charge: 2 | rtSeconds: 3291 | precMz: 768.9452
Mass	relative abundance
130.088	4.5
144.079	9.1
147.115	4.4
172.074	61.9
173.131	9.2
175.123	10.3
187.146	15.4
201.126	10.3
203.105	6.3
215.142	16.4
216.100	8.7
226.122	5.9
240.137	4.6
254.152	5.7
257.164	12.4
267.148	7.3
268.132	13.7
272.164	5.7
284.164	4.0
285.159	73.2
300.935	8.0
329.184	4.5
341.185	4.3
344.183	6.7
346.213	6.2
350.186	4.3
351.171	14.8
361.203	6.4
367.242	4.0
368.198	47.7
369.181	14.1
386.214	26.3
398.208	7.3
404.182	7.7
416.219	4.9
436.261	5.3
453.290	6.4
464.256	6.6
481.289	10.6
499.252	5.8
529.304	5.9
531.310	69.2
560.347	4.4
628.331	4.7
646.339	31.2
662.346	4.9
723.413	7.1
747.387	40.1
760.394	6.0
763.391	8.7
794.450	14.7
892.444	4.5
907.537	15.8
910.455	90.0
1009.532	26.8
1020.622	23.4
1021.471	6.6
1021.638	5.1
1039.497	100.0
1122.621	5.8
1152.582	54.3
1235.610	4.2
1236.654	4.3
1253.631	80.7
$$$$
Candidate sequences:
1. TTNSILIAYTLAQK: 0.90
Modified residues: none
Calculated monoisotopic mass: 1535.8559 Da
Intensity explained: 10%
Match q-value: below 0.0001
Observed mass: 1535.876 Da
Annotation:
130.088,y1-NH3
147.115,y1
203.105,b2
257.164,y2-H2O
329.184,y3-NH3
346.213,y3
404.182,b4
560.347,y5
723.413,y6
794.450,y7
907.537,y8
1020.622,y9
Probably mixed in: SLTNIVFTTGDLEK (2+, m/z 769.42): b2 201.126, b4 416.219, b5 529.304, y6 662.346, y7 763.391, y9 1009.532, y10 1122.621

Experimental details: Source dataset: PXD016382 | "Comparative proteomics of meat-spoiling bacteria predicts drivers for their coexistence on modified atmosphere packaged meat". The sample: material: bacterial cells; medium: meat simulation medium; time: exponential growth phase. Proteolysis: trypsin. Instrument = Q Exactive HF-X; fragmentation = HCD.